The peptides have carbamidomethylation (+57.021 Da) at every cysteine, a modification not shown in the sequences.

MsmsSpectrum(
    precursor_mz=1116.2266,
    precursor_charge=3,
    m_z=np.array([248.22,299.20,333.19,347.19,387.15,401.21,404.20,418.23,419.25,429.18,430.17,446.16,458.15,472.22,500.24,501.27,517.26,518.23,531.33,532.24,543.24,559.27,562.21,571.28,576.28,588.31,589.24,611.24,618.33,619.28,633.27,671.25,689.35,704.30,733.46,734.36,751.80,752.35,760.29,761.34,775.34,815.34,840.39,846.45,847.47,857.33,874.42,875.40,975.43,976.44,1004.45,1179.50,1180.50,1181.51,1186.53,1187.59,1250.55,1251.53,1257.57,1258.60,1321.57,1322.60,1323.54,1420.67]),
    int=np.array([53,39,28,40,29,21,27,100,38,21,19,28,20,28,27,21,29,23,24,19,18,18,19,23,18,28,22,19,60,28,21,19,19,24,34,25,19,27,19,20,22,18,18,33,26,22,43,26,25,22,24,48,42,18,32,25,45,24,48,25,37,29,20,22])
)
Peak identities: 248.22 [y2]; 299.20 [b3]; 347.19 [y3]; 401.21 [y4-NH3]; 418.23 [y4]; 419.25 [y4 isotope]; 429.18 [b4-NH3]; 446.16 [b4]; 500.24 [b5-NH3]; 517.26 [b5]; 531.33 [y5]; 571.28 [b6-NH3]; 588.31 [b6]; 618.33 [y6]; 619.28 [y6 isotope]; 671.25 [b7-H2O]; 689.35 [b7]; 733.46 [y7]; 775.34 [a8]; 840.39 [y17++]; 846.45 [y8]; 857.33 [b9-NH3]; 874.42 [b9]; 875.40 [b9 isotope]; 975.43 [y9]; 1004.45 [b10-NH3 or b20-H2O++]; 1179.50 [y11]; 1180.50 [y11 isotope]; 1186.53 [b24++]; 1250.55 [y12]; 1251.53 [y12 isotope]; 1321.57 [y13]; 1322.60 [y13 isotope]; 1420.67 [y14]
Top candidate: ALNFAATNAFQAAQTFSTAVAAGM[Oxidation]ELDSIAVTK
Match confidence: 99%
Other possibilities: none found
Mods: oxidation on M24
Theoretical neutral mass: 3345.6551 Da
Precursor error: +0.9 ppm
Share of listed intensity explained: 62%
Cleavages seen: 19 of 32
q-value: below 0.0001
Protein: Peptidase S8 and S53, subtilisin, kexin, sedolisin (Tery_2362, Q112J2)
Species: Trichodesmium erythraeum

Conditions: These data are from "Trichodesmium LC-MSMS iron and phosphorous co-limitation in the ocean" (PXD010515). Sample source (organism): Trichodesmium erythraeum IMS101. For digestion, trypsin was used. The mass spectrometer was Orbitrap Fusion. Expect fragment mass errors of up to 0.5 m/z.